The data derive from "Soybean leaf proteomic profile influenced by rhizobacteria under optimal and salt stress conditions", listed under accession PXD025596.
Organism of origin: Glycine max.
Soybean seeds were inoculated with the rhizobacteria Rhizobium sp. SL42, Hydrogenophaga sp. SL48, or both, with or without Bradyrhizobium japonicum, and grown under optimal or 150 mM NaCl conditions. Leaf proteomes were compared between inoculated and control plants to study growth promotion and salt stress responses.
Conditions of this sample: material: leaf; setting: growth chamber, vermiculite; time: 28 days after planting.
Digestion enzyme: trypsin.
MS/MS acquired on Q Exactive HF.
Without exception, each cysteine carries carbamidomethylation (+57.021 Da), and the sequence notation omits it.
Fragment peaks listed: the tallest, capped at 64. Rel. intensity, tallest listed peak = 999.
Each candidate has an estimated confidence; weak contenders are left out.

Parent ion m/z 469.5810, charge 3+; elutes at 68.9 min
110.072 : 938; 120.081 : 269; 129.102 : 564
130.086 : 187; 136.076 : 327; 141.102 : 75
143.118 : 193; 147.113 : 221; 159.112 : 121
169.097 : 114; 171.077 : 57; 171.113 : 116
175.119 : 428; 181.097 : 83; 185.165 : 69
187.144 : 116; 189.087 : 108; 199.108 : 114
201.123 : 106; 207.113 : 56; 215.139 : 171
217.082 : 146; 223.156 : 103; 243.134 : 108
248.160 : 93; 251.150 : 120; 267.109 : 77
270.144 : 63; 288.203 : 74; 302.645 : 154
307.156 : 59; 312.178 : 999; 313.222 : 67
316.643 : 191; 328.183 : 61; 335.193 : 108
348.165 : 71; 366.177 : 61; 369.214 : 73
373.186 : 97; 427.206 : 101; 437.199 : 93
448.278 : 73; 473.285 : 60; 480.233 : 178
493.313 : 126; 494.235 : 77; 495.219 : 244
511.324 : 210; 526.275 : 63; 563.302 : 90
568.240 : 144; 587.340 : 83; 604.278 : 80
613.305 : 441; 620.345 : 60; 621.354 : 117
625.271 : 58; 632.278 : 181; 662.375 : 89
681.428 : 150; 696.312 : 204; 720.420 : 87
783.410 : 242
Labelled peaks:
147.11: y1
248.16: y2
335.19: y3
448.28: y4
563.30: y5
662.38: y6
251.15: b2
366.18: b3
495.22: b4
632.28: b5
316.64: b5^2
373.19: b6^2
480.23: b8^2
129.10: y1-H2O
130.09: y1-NH3
348.17: b3-H2O
223.16: a2
110.07: Imm-H
Match: HLDEHLVDISTK (0.99)
PTMs: none
Chemical formula: C61H99N17O21
Monoisotopic mass: 1405.7201 Da
Backbone bonds with an ion: 10 of 11
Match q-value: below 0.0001
Precursor neutral mass: 1405.721 Da
Order not shown by the fragments: H1-L2
Looks chimeric with: KLAPTIGISVDHR (3+, m/z 469.61): y1 175.12, y2 312.18, b3 313.22, y3 427.21, b5 511.32, y4 526.28, y5 613.31, b7 681.43, y7 783.41